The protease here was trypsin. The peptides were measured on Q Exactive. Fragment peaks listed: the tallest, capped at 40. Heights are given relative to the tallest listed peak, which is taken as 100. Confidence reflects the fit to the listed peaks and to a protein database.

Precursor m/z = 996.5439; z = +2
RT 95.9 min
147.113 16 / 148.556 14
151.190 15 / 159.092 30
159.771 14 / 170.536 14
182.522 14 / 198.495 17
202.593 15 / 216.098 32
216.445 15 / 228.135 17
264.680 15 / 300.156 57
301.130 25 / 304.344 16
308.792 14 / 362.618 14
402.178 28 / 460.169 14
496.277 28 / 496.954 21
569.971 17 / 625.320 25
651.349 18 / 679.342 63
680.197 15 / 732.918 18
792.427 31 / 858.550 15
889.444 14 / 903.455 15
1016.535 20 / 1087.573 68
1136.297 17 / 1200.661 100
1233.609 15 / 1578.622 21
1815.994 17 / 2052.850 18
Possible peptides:
1. IADLEHILALLRDENEK (90%)
Mods: none
Formula: C87H146N24O29
Calculated mass: 1991.0688 Da
Precursor error: +2.3 ppm
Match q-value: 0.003
Neutral mass: 1991.073 Da
Stretches of unproven order: I1-D3, L4-H6, L11-E16
Annotated peaks: {"y1": 147.113, "y7": 903.455, "y8": 1016.535, "y9": 1087.573, "y10": 1200.661, "b3": 300.156, "b6": 679.342, "b7": 792.427, "a6": 651.349}